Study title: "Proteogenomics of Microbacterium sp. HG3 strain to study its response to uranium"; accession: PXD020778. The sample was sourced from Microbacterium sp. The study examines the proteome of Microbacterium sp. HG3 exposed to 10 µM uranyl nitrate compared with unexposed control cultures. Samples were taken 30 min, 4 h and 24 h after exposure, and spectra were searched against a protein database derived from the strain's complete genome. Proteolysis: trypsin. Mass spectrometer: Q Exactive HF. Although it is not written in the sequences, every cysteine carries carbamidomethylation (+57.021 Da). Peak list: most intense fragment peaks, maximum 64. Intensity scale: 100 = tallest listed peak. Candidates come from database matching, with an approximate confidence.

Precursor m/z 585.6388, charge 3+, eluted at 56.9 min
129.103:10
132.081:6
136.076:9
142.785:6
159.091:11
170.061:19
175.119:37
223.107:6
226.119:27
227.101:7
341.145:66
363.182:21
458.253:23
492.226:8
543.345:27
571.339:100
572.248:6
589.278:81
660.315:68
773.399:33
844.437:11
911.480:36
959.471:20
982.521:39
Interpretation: RMGLLPQDAIAPEGMR
Match confidence: 99%
Monoisotopic mass: 1753.8967 Da
Intensity explained: 90%
Cleavages seen: 10 of 15
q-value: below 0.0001
Fragment assignments:
y1 175.119
y3 363.182
y4 492.226
y5 589.278
y6 660.315
y7 773.399
y8 844.437
y9 959.471
b4 458.253
b5 571.339
b8 911.480
b9 982.521
y5-NH3 572.248
a5 543.345
int. PQ 226.119
int. PE 227.101
int. PQD 341.145